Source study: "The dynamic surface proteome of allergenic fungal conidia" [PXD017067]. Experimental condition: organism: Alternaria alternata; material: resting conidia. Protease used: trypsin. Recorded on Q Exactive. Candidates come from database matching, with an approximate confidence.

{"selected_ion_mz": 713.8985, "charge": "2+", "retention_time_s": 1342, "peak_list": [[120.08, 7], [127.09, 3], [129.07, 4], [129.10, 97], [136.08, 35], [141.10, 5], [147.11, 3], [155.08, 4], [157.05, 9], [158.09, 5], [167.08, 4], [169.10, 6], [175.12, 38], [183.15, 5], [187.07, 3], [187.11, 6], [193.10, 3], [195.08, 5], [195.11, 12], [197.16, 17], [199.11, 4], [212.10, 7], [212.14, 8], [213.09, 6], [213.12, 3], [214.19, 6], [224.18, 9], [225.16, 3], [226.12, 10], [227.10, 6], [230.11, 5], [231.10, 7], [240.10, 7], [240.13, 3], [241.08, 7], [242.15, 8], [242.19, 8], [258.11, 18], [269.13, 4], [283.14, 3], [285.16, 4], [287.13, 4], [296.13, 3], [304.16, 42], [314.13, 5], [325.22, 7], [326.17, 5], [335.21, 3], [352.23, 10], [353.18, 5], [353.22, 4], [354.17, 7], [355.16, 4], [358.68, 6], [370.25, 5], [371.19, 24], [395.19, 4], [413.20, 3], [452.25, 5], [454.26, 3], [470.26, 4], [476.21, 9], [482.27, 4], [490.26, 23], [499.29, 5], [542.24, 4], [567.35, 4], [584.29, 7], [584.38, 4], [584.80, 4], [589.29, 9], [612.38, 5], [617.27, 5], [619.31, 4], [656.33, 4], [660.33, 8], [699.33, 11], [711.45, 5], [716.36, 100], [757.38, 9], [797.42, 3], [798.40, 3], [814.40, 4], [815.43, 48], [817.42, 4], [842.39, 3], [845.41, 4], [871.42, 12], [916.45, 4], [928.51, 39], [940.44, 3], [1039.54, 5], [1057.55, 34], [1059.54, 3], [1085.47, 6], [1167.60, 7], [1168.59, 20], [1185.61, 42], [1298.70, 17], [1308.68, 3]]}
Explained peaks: 175.12 y1 +R | 304.16 y2 +E | 490.26 y4 +SV | 619.31 y5 +E | 716.36 y6 +P | 358.68 y6^2 | 815.43 y7 +V | 928.51 y8 +I | 1057.55 y9 +E | 1185.61 y10 +Q | 1298.70 y11 +I | 242.19 b2 +KI | 370.25 b3 +Q | 499.29 b4 +E | 612.38 b5 +I | 711.45 b6 +V | 158.09 y1-NH3 | 287.13 y2-NH3 | 699.33 y6-NH3 | 797.42 y7-H2O | 798.40 y7-NH3 | 1039.54 y9-H2O | 1167.60 y10-H2O | 1168.59 y10-NH3 | 224.18 b2-H2O | 225.16 b2-NH3 | 352.23 b3-H2O | 353.22 b3-NH3 | 482.27 b4-NH3 | 214.19 a2 | 584.38 a5 | 169.10 int. SV-H2O | 187.11 int. SV | 199.11 int. PE-CO | 227.10 int. PE | 230.11 int. QE-CO | 240.10 int. QE-H2O | 242.15 int. IQ | 258.11 int. QE | 296.13 int. PES-H2O | 314.13 int. PES | 326.17 int. VPE | 371.19 int. IQE | 470.26 int. QEIV | 542.24 int. PESVE
Candidate: KIQEIVPESVER
Chance of being right: 99%
Chemical formula: C62H107N17O21; Theoretical neutral mass: 1425.7827 Da; Intensity explained: 59%; Stretches of unproven order: S9-V10